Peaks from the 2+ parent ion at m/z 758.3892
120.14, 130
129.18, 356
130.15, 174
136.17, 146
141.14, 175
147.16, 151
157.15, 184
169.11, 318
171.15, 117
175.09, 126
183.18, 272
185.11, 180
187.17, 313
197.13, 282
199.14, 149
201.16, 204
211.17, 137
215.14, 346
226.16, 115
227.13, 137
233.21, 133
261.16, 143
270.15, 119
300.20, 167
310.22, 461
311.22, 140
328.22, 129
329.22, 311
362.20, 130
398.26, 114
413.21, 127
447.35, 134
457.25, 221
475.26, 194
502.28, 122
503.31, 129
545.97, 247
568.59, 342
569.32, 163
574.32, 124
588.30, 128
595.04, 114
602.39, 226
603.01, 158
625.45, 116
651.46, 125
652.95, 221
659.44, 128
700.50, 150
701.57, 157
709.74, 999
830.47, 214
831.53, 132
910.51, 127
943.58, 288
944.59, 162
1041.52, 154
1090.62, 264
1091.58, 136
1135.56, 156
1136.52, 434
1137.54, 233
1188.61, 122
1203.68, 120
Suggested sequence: ITLFLEEDKS(ph)LK [99%]
Formula: C66H111N14O24P
Monoisotopic mass: 1514.7633 Da
Precursor error: +0.3 ppm
Bonds covered: 5 of 11
Source protein: Anillin (ANLN, Q9NQW6)
Precursor neutral mass: 1514.764 Da
Peak assignments:
147.16 y1
1041.52 y8
1188.61 y9
595.04 y9^2
651.46 y10^2
215.14 b2
328.22 b3
475.26 b4
588.30 b5
129.18 y1-H2O
329.22 y3-H3PO4
830.47 y7-H3PO4
1090.62 y9-H3PO4
1203.68 y10-H3PO4
197.13 b2-H2O
310.22 b3-H2O
187.17 a2
300.20 a3
447.35 a4
457.25 b4-H2O or y4-H3PO4
943.58 y8-H3PO4 or b8-H2O
709.74 prec-H3PO4^2
120.14 imm F
831.53 y7-H3PO4 M+1
1091.58 y9-H3PO4 M+1

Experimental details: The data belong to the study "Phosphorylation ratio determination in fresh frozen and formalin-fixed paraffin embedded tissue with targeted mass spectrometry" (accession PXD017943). The sample analysed here came from Homo sapiens. MS instrument: Orbitrap Fusion Lumos. Fragments were measured at unit resolution, so match them within 0.5 m/z.